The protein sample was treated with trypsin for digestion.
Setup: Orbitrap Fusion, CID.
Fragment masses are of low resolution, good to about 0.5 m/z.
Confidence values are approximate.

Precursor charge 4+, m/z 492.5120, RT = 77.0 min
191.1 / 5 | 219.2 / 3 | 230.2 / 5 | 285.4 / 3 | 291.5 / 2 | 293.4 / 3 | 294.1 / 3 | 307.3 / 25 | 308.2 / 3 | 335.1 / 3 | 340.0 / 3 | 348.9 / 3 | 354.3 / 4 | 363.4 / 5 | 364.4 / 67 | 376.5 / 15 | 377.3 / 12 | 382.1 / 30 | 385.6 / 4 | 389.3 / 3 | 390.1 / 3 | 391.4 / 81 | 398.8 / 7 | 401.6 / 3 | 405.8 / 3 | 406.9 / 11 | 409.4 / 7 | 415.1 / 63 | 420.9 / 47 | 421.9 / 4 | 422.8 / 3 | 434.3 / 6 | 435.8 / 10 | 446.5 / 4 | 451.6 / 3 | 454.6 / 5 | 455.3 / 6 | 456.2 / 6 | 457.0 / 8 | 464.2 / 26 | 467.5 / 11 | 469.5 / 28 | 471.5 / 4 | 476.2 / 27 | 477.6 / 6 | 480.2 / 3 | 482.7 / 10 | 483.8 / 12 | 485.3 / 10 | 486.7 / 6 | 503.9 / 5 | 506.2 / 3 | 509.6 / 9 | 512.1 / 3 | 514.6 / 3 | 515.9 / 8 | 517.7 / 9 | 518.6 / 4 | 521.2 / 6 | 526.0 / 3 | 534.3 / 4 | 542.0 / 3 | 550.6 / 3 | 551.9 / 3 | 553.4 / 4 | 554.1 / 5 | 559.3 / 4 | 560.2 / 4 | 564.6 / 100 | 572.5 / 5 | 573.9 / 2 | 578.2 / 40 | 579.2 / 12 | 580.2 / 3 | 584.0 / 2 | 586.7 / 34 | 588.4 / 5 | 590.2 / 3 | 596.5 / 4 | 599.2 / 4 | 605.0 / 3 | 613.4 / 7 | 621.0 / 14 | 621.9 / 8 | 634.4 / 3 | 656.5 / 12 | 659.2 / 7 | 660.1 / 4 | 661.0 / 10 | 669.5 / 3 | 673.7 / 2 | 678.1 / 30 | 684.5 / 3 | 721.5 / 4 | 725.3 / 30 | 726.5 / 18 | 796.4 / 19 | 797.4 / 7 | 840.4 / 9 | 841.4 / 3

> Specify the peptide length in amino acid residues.
Its length is 15 residues.

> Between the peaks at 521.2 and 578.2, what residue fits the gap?
The gap is 57.0, which matches glycine (G), residue mass 57.0.

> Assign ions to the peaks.
335.1 (y_2 +C[+57.0215]R) | 521.2 (y_4 +SV) | 578.2 (y_5 +G) | 725.3 (y_6 +F) | 796.4 (y_7 +A) | 467.5 (y_8^2 +H) | 515.9 (y_9^2 +P) | 564.6 (y_10^2 +P) | 621.0 (y_11^2 +L) | 678.1 (y_12^2 +N) | 476.2 (b_2 +[+229.1629]-FV) | 307.3 (b_3^2 +H) | 364.4 (b_4^2 +N) | 840.4 (b_5 +L) | 420.9 (b_5^2) | 469.5 (b_6^2 +P) | 517.7 (b_7^2 +P) | 586.7 (b_8^2 +H) | 391.4 (b_8^3) | 415.1 (b_9^3 +A) | 464.2 (b_10^3 +F) | 579.2 (y_5 13C) | 797.4 (y_7 13C) | 841.4 (b_5 13C)

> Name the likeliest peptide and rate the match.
{"[+229.1629]-FVHNLPPHAFGSVC[+57.0215]R": "99%"}

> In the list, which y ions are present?
y2, y4, y5, y6, y7, y8, y9, y10, y11 and y12.